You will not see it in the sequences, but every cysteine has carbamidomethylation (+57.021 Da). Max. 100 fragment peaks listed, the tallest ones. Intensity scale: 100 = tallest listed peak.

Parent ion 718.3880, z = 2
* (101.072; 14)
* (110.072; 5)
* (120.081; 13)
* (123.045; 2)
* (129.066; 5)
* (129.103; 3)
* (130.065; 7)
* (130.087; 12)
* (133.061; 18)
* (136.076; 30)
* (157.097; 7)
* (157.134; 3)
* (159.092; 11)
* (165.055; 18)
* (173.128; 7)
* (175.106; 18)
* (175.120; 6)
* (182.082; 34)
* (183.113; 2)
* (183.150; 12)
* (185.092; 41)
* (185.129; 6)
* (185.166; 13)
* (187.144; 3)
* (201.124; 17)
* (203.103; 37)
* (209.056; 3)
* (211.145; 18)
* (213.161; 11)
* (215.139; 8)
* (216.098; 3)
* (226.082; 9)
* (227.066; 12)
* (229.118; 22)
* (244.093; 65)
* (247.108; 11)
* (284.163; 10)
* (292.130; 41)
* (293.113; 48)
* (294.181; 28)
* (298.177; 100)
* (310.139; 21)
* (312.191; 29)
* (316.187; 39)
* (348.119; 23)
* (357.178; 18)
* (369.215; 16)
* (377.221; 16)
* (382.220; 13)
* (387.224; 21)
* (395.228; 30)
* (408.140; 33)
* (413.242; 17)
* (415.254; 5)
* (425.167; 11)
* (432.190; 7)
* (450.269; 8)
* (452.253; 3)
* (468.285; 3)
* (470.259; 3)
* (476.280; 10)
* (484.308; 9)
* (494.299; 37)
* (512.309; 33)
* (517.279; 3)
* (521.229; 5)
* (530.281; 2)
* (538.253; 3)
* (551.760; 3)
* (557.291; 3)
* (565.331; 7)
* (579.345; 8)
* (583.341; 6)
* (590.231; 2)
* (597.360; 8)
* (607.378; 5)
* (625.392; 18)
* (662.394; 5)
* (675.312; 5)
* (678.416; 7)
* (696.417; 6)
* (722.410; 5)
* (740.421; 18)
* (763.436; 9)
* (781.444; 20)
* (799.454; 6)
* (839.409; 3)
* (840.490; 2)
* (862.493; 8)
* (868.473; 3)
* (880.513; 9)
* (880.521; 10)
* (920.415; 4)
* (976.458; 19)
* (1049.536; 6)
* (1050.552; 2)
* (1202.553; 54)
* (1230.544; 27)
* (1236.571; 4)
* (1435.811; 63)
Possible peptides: {"TTLAPLTTVIDQY": "almost certain"}
PTMs: none
Calculated monoisotopic mass: 1434.7606 Da
Precursor mass error: +0.6 ppm
Cleavages seen: 9 of 12
Protein: Biotin carboxylase (SMACR_09567, A0A8S8ZG96)
Position in protein: 896-908
Species: Sordaria macrospora
Observed mass: 1434.761 Da
Cleavage: one end was not made by the enzyme
Stretches of unproven order: P5-L6
Annotation:
182.082  y1
310.139  y2
425.167  y3
538.253  y4
839.409  y7
1049.536  y9
203.103  b2
316.187  b3
387.224  b4
597.360  b6
799.454  b8
292.130  y2-H2O
293.113  y2-NH3
408.140  y3-NH3
521.229  y4-NH3
185.092  b2-H2O
298.177  b3-H2O
369.215  b4-H2O
579.345  b6-H2O
781.444  b8-H2O
880.513  b9-H2O
175.106  a2
294.181  internal PLT-H2O
312.191  internal PLT
357.178  internal IDQ
413.242  internal PLTT
415.254  internal LTTV
512.309  internal PLTTV
625.392  internal PLTTVI
101.072  imm. Q
136.076  imm. Y

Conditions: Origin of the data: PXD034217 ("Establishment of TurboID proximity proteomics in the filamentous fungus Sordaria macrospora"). The biological material was derived from Sordaria macrospora. Proteolysis was carried out with trypsin. MS instrument: Q Exactive HF. Where isotope peaks gave a fragment's charge, it was converted to its singly charged m/z.